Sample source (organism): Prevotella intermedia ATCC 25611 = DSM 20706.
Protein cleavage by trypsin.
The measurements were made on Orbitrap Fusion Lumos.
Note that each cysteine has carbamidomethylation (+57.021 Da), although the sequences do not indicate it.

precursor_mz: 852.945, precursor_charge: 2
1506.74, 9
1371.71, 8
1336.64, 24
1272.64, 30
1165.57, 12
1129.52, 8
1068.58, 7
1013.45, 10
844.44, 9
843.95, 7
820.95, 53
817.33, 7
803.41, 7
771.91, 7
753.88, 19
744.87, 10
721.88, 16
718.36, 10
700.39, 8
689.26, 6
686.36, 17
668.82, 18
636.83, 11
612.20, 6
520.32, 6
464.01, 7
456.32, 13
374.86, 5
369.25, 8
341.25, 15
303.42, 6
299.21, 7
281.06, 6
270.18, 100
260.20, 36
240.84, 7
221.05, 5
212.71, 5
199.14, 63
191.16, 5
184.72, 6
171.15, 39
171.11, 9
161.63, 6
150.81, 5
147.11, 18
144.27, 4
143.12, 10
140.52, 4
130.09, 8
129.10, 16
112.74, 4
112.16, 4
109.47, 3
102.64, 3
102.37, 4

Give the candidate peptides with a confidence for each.
VVAVGNGTKDEDM(ox)ILK
Chance of being right: 0.99

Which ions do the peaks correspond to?
270.18 b3 | 199.14 b2 | 820.95 precursor-CH4SO^2 | 171.15 a2 | 260.20 y2 | 1272.64 y12-CH4SO | 1336.64 y12 | 753.88 y14^2 | 668.82 y12^2 | 147.11 y1 | 686.36 y13-CH4SO^2 | 129.10 y1-H2O | 721.88 y14-CH4SO^2 | 341.25 a4 | 456.32 y4-CH4SO | 1165.57 y10 | 636.83 y12-CH4SO^2 | 718.36 y13^2 | 143.12 int(VA-CO) | 744.87 y14-H2O^2 | 171.11 int(VA) | 844.44 precursor-NH3^2 | 1506.74 y14 | 369.25 b4 | 130.09 y1-NH3 | 700.39 y6-CH4SO | 1371.71 y13-CH4SO | 803.41 y15^2 | 520.32 y4

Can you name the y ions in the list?
y1, y2, y4, y10, y12, y13, y14 and y15.

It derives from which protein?
Co-chaperonin GroES (groES, A0A2D3NAH1), residues 39 to 54.

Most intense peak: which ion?
The ion observed at m/z 270.18 is b3. It represents the first 3 residues (VVA), charge 1+.

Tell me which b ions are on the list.
b2, b3 and b4.